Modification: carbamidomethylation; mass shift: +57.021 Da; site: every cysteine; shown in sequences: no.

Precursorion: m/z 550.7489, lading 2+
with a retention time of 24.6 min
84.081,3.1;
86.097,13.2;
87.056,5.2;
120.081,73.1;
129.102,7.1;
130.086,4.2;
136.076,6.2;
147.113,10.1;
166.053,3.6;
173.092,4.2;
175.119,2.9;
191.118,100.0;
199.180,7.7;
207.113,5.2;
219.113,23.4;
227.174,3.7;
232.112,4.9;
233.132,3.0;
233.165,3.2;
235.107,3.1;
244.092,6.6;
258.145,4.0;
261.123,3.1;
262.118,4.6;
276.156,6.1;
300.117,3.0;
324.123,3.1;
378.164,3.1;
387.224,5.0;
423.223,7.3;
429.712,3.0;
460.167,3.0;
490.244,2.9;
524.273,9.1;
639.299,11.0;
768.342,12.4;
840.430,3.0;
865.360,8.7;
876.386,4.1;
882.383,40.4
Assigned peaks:
- 191.118: a2
- 120.081: imm F
- 882.383: y7
- 219.113: b2
- 768.342: y6
- 639.299: y5
- 147.113: y1
- 524.273: y4
- 865.360: y7-NH3
- 423.223: y3
- 129.102: y1-H2O
- 244.092: internal NE
- 276.156: y2
- 87.056: imm N
- 262.118: internal FN
- 130.086: y1-NH3
- 258.145: y2-H2O
- 84.081: imm K-NH3
- 378.164: internal TFE
- 460.167: internal NEDT
Suggested sequence: AFNEDTFEK 99%
Modified residues: none | Calculated mass: 1099.4822 Da | Error: +0.9 ppm | Intensity explained: 80% | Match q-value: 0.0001 | Observed mass: 1099.483 Da

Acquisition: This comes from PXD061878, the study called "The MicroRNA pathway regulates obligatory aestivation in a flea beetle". The sample was sourced from Psylliodes chrysocephalus. Sample conditions: material: whole body, adult females (pool of 4). Cleavage enzyme: trypsin. The peptide ions were fragmented by HCD; the mass spectrometer was Q Exactive.